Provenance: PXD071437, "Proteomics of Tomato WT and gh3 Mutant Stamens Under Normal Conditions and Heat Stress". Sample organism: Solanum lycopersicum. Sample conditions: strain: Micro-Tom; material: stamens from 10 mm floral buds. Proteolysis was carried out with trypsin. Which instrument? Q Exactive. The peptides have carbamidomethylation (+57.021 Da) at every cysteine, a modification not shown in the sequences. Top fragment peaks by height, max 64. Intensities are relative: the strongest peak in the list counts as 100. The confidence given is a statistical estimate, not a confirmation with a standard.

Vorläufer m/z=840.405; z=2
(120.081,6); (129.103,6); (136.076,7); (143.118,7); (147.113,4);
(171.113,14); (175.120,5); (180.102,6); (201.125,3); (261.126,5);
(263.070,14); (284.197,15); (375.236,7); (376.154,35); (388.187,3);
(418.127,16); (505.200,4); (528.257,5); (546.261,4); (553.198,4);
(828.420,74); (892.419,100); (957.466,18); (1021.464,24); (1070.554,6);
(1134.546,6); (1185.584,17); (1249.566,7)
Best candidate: AVLM[+15.9949]DLEPGTM[+15.9949]DSIR (prob. 0.99)
Modified residues: oxidation on M4 and oxidation on M11 | Theoretical neutral mass: 1678.7906 Da | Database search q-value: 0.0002 | Precursor neutral mass: 1678.795 Da | Order not fixed by the main ion series: A1-V2, P8-D12, S13-I14
Matched peaks:
175.120 → y1
375.236 → y3
892.419 → y8
1021.464 → y9
1134.546 → y10
1249.566 → y11
171.113 → b2
284.197 → b3
546.261 → b5
828.420 → y8-CH4SO
957.466 → y9-CH4SO
1070.554 → y10-CH4SO
1185.584 → y11-CH4SO
143.118 → a2
201.125 → internal SI
261.126 → internal LM[+15.9949]
263.070 → internal M[+15.9949]D
376.154 → internal LM[+15.9949]D
505.200 → internal M[+15.9949]DLE